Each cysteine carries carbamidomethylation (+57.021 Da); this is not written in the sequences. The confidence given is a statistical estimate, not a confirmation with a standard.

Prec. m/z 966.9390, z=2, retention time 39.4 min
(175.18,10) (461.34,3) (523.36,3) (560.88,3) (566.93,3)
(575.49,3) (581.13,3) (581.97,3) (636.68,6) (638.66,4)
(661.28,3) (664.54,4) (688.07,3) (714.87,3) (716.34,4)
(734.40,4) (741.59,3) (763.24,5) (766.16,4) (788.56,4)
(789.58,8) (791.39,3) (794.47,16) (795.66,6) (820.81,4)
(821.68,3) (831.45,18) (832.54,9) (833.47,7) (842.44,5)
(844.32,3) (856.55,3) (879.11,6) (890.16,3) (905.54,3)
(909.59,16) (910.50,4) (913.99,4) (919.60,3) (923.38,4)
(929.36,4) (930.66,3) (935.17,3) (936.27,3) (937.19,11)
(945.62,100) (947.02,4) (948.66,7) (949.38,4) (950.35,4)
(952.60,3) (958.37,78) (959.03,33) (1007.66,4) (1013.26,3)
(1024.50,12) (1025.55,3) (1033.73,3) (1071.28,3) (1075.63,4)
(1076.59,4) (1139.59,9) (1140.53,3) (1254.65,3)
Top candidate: [+43.0058]-YQTSRTEDDYTQAGVR - weak
Neutral mass: 1931.863 Da
Interpreted peaks:
175.18,y1
794.47,y7
1254.65,y11
523.36,b4
1139.59,b9
661.28,b5-H2O
909.59,y8 or b7
1024.50,y9 or b8
958.37,precursor-H2O(2+)
795.66,y7 M+1
1140.53,b9 M+1

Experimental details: Sampled organism(s): Methylorubrum extorquens PA1. Proteolysis was carried out with trypsin. Fragmentation: HCD; instrument: Orbitrap Fusion. Fragment tolerance: 0.5 m/z.